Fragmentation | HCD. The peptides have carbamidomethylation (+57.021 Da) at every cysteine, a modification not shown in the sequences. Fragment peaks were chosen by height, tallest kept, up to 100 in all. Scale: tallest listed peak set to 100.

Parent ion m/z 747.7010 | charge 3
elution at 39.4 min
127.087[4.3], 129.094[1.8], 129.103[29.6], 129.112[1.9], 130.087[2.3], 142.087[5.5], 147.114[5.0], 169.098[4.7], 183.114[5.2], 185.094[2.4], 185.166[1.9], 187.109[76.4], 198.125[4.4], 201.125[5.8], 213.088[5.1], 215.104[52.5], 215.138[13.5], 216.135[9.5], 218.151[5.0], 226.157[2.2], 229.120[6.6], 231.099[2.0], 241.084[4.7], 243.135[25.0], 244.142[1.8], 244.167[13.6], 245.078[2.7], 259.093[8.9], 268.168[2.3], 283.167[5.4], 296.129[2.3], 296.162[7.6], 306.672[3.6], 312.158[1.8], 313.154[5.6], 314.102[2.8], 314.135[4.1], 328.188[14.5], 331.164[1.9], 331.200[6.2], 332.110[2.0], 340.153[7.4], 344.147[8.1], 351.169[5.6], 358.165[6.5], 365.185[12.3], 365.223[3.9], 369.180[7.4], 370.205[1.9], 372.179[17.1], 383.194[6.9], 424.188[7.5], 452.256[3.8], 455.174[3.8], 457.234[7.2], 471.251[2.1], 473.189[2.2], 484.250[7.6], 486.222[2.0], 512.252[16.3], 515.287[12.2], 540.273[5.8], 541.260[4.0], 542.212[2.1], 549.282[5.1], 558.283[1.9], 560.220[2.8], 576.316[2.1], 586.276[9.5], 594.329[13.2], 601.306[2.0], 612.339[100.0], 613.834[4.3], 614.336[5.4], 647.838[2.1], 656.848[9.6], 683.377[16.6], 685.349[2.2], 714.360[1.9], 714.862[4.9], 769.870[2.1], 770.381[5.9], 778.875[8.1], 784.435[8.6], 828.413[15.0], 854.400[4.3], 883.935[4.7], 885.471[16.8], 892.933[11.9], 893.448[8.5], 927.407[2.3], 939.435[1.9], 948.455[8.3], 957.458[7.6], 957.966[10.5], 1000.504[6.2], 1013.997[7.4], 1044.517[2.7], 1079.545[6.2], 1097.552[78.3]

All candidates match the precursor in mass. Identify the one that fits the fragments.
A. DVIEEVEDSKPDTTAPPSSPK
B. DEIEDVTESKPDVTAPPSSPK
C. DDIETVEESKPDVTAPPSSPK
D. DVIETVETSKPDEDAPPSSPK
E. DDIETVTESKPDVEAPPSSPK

Option A, DVIEEVEDSKPDTTAPPSSPK.

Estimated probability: 99%
Ions assigned: y6 (612.339), y11 (1097.552), a2 (187.109), b2 (215.104), y1-H2O (129.103), internal IE (243.135), internal IEE (372.179), y9 (885.471), y7 (683.377), y16²⁺ (828.413), b3 (328.188), y2 (244.167), internal IE-CO (215.138), y6-H2O (594.329), y5 (515.287), y17²⁺ (892.933), y18²⁺+i (957.966), y13²⁺ (656.848), internal SK (216.135), b5 (586.276), internal EE (259.093), y8 (784.435), y18-H2O²⁺ (948.455), internal VED (344.147), y15²⁺ (778.875), y18²⁺ (957.458), internal EEV-H2O (340.153), y19²⁺ (1013.997), internal PPSS (369.180), b4 (457.234), internal EV (229.120), internal EEV (358.165), y3 (331.200), y11-H2O (1079.545), y10 (1000.504), internal EV-CO (201.125), y11-H2O²⁺ (540.273), internal DSK-H2O (313.154), y11²⁺ (549.282), internal PD (213.088), y1 (147.114), y17-H2O²⁺ (883.935), internal EE-H2O (241.084), internal AP (169.098), internal SK-H2O (198.125), internal PDT (314.135), y6²⁺ (306.672), internal EDS-H2O (314.102), internal ED (245.078), internal PS (185.094), y1-NH3 (130.087), internal PDT-H2O (296.129), internal EVED (473.189), y2-H2O (226.157), b6 (685.349), y15-H2O²⁺ (769.870), internal VIEE (471.251), y13-H2O²⁺ (647.838), internal PDTTA (486.222), internal EDS (332.110), internal EE-CO (231.099), y14²⁺ (714.360), internal DSK (331.164), a5 (558.283)